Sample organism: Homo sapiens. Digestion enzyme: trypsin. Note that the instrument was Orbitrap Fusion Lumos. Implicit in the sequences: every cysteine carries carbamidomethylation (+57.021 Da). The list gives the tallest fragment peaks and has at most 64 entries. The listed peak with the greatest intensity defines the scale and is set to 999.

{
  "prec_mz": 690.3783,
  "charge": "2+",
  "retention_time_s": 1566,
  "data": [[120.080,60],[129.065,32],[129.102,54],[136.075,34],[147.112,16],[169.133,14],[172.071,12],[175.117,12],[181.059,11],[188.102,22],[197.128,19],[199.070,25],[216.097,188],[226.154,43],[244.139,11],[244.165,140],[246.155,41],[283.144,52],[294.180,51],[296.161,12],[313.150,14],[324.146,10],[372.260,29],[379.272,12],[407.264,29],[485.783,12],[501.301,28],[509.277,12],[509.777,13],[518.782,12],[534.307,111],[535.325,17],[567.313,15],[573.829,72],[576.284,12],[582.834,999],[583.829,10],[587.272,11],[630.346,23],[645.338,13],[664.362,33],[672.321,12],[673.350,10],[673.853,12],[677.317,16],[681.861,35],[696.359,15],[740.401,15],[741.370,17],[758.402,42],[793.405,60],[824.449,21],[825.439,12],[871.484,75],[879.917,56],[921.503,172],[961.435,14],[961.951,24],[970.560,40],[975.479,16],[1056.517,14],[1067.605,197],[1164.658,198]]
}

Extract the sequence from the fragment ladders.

The 2+ precursor at m/z 690.3783 corresponds to a neutral mass of 1378.742 Da.

y ladder, starting at 19.018 for water plus a proton, read from the C-terminus:
y1 147.112: +128.094 = K
y2 244.165: +97.053 = P
y3 372.260: +128.095 = K
y4 501.301: +129.041 = E
y5 630.346: +129.045 = E
y6 758.402: +128.056 = Q
y7 871.484: +113.082 = L/I
y8 970.560: +99.076 = V
y9 1067.605: +97.045 = P
y10 1164.658: +97.053 = P
From the final y ion to the whole peptide (MH+): 215.09 = tentatively N + T, or Q + S, order unknown

Series: b; read from: N-terminus; start: a proton (1.007):
b2 216.097: +215.090 = tentatively N + T, or Q + S, order unknown
b3 313.150: +97.053 = P

So far the sequence reads [215.090 Da]PPVLQEEKPK, with masses in place of the unread parts. I and L are not distinguished.

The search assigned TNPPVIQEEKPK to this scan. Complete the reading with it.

The gap of 215.090 is TN, calculated 215.091.
Peptide mass: 1378.746 Da (calculated).

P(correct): 99%
Explained peaks:
  129.102 y1-H2O
  147.112 y1
  169.133 internal-PV-CO
  188.102 a2
  197.128 internal-PV
  199.070 b2-NH3
  216.097 b2
  226.154 y2-H2O
  244.165 y2
  294.180 internal-PPV
  313.150 b3
  372.260 y3
  407.264 internal-PPVI
  485.783 y8^2+
  501.301 y4
  534.307 y9^2+
  535.325 internal-PPVIQ
  567.313 internal-PVIQE
  573.829 y10-H2O^2+
  582.834 y10^2+
  630.346 y5
  664.362 internal-PPVIQE
  681.861 prec-NH3^2+
  696.359 internal-PVIQEE
  741.370 y6-NH3
  758.402 y6
  871.484 y7
  970.560 y8
  1067.605 y9
  1164.658 y10